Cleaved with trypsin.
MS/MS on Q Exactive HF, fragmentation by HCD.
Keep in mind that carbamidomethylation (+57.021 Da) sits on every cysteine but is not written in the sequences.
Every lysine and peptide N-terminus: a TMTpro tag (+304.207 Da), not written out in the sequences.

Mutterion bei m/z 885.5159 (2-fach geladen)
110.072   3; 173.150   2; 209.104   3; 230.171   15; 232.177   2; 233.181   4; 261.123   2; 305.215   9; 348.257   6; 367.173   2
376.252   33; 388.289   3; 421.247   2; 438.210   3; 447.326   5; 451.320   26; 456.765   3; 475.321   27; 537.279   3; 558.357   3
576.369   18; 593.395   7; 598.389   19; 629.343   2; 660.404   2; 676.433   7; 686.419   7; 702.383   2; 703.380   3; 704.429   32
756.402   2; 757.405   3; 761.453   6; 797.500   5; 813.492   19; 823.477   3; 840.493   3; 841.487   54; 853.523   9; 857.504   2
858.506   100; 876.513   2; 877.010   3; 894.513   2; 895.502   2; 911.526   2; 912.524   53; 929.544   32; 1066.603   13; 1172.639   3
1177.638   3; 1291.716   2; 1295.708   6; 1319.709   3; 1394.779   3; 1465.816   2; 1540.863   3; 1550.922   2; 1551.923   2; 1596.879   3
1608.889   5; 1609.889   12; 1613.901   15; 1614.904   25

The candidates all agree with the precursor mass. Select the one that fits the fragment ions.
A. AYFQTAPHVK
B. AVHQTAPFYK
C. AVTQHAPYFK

Answer: C (AVTQHAPYFK). Counting the matched b and y ions gives 4 for A, 13 for B and 18 for C.

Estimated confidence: secure, 99%
Peak identities:
mz,ion
110.072,H immonium
209.104,int(HA)
261.123,int(PY)
305.215,intact tag
348.257,a(1)+
367.173,int(TQH)
376.252,b(1)+
421.247,b(5)++
438.210,int(TQHA)
447.326,a(2)+
451.320,y(1)+
456.765,b(6)++
475.321,b(2)+
558.357,b(3)-H2O+
576.369,b(3)+
598.389,y(2)+
676.433,a(4)+
686.419,b(4)-H2O+
704.429,b(4)+
761.453,y(3)+
813.492,a(5)+
823.477,b(5)-H2O+
840.493,y(4)-H2O+
841.487,b(5)+
858.506,y(4)+
876.513,parent-H2O++
877.010,parent-NH3++
894.513,b(6)-H2O+
895.502,b(6)-NH3+
912.524,b(6)+
929.544,y(5)+
1066.603,y(6)+
1172.639,b(8)+
1177.638,y(7)-NH3+
1291.716,a(9)+
1295.708,y(8)+
1319.709,b(9)+
1394.779,y(9)+